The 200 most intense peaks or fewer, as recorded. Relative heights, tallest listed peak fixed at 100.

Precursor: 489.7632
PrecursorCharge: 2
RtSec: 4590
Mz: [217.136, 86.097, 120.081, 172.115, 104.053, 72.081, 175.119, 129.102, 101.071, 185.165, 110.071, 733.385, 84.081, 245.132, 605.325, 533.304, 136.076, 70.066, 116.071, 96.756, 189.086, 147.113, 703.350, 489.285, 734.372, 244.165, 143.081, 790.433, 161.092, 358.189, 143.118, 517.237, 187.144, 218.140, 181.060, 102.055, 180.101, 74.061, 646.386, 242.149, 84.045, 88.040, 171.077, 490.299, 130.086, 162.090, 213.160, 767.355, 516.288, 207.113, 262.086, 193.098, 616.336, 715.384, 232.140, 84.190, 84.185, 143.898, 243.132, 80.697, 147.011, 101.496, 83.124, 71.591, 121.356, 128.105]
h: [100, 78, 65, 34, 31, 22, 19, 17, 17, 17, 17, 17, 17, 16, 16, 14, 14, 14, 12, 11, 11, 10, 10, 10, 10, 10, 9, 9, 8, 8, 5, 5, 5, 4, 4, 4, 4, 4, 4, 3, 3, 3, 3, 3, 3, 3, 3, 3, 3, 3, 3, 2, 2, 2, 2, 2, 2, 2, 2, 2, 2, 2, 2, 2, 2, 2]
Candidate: STGSLSTLGR
P(correct): 0.98
Also possible: -
PTMs: none; Molecular formula: C39H71N13O16; Precursor error: -2.4 ppm; Matched intensity: 20%; Bond coverage: 5 of 9; Protein match: ERAP1-like C-terminal domain-containing protein (TRIADDRAFT_55466, B3RUZ3); Protein positions: 90-99; Precursor neutral mass: 977.512 Da; Stretches of unproven order: S1-T2, G3-S4, S6-L8
Identified fragments:
74.061 Imm-T
86.097 Imm-L/I
161.092 a2
171.077 b2-H2O
175.119 y1
189.086 b2
232.140 y2
533.304 y5
646.386 y6
790.433 y8

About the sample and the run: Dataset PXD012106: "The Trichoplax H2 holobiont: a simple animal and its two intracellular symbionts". Sampled organism(s): Trichoplax sp. H2. The sample: material: whole animals. The digestion used trypsin. Which instrument and fragmentation? Q Exactive and HCD.